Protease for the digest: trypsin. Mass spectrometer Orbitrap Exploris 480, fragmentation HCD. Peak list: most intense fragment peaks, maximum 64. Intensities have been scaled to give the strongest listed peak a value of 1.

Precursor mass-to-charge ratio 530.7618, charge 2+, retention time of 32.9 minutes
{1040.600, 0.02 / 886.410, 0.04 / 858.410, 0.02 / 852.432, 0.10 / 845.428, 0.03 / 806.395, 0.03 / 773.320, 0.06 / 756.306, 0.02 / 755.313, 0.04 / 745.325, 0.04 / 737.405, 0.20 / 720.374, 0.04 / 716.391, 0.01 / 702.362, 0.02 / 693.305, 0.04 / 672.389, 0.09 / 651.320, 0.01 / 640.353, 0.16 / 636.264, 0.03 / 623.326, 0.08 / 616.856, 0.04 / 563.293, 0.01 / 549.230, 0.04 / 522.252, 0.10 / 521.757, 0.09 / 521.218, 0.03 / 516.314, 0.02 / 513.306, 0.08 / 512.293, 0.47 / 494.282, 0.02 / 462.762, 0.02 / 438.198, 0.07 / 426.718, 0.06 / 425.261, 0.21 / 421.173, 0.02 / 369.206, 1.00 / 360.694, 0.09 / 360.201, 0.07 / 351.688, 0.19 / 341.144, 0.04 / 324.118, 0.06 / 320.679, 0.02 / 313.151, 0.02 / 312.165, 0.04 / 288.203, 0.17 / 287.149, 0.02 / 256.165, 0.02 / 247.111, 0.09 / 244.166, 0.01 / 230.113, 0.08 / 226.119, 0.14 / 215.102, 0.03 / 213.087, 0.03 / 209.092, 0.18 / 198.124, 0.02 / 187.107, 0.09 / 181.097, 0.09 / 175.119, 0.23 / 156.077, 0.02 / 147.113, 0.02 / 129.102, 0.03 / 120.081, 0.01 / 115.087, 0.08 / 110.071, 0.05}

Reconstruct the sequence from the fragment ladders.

Neutral mass 1059.509 Da (precursor m/z 530.7618, 2+).

y ladder, read from the C-terminal end, beginning with water plus a proton (19.018):
y1 175.119: +156.101 = R
y2 288.203: +113.084 = L/I
y3 425.261: +137.058 = H
y4 512.293: +87.032 = S
y5 640.353: +128.060 = Q
y6 737.405: +97.052 = P
y7 852.432: +115.027 = D
Remaining mass between the last y ion and MH+: 208.08 = possibly A + H (order not shown)

The b series goes from the N-terminus, and its starting value is a proton (1.007):
b2 209.092: +208.085 = possibly A + H (order not shown)
b3 324.118: +115.026 = D
b4 421.173: +97.055 = P
b5 549.230: +128.057 = Q
b6 636.264: +87.034 = S
b7 773.320: +137.056 = H
b8 886.410: +113.090 = L/I
Step from the final b ion to the whole peptide (MH+ - H2O): 156.10 = R

The steps fix {208.085}DPQSHLR, where a mass stands for residues that they leave open. L is written for L/I.

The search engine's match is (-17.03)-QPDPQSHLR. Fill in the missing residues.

(-17.03)-QP accounts for the 208.085 gap (calc. 208.085).
Peptide mass: 1059.510 Da (calculated).

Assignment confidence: confident
Fragment annotation:
* 110.07 = immonium H
* 175.12 = y1
* 181.10 = a2
* 198.12 = internal-PQ-CO
* 209.09 = b2
* 213.09 = internal-PD
* 226.12 = internal-PQ
* 288.20 = y2
* 312.17 = y5-NH3++
* 313.15 = internal-PQS
* 320.68 = y5++
* 324.12 = b3
* 341.14 = internal-DPQ
* 360.20 = y6-H2O++
* 360.69 = y6-NH3++
* 369.21 = y6++
* 421.17 = b4
* 425.26 = y3
* 426.72 = y7++
* 438.20 = internal-PDPQ
* 494.28 = y4-H2O
* 512.29 = y4
* 521.76 = precursor-H2O++
* 522.25 = precursor-NH3++
* 549.23 = b5
* 563.29 = internal-PQSHL
* 623.33 = y5-NH3
* 636.26 = b6
* 640.35 = y5
* 720.37 = y6-NH3
* 737.41 = y6
* 745.33 = a7
* 755.31 = b7-H2O
* 773.32 = b7
* 852.43 = y7
* 858.41 = a8
* 886.41 = b8